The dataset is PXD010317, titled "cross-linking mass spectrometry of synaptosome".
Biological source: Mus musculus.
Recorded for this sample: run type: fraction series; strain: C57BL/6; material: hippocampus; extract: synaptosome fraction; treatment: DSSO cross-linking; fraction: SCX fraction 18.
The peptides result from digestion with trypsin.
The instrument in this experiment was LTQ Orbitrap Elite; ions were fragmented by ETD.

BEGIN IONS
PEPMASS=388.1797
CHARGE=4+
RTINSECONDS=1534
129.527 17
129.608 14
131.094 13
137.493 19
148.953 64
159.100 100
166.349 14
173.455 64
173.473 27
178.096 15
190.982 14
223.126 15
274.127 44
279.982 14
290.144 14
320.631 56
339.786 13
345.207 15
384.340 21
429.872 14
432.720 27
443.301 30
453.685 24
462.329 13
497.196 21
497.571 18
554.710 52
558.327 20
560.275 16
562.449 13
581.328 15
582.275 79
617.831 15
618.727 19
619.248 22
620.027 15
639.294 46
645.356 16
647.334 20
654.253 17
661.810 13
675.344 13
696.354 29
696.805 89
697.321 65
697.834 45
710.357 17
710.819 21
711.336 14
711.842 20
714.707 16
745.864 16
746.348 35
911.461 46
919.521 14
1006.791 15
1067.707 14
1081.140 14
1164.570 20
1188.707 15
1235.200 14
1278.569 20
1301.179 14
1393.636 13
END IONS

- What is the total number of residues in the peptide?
  Number of residues: 13.

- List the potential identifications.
  LLAQDSEHDHNDR
How sure: 99%

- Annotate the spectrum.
  159.100 [z1]; 274.127 [z2]; 290.144 [y2]; 320.631 [z5++]; 443.301 [c4]; 453.685 [z7++]; 497.196 [z8++]; 554.710 [z9++]; 558.327 [c5]; 582.275 [c10++]; 639.294 [c11++]; 645.356 [c6]; 654.253 [z11++]; 696.805 [c12++]; 911.461 [c8]

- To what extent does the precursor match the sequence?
  Theory gives m/z 388.1802; the error is then -1.3 ppm.

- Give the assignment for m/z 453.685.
  Peak at m/z 453.685, assigned z7++: the last 7 residues (EHDHNDR), charge 2+.

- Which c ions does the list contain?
  c4, c5, c6, c8, c10, c11 and c12.

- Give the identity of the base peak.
  The peak at m/z 159.100 is z1: the last residue (R), charge 1+.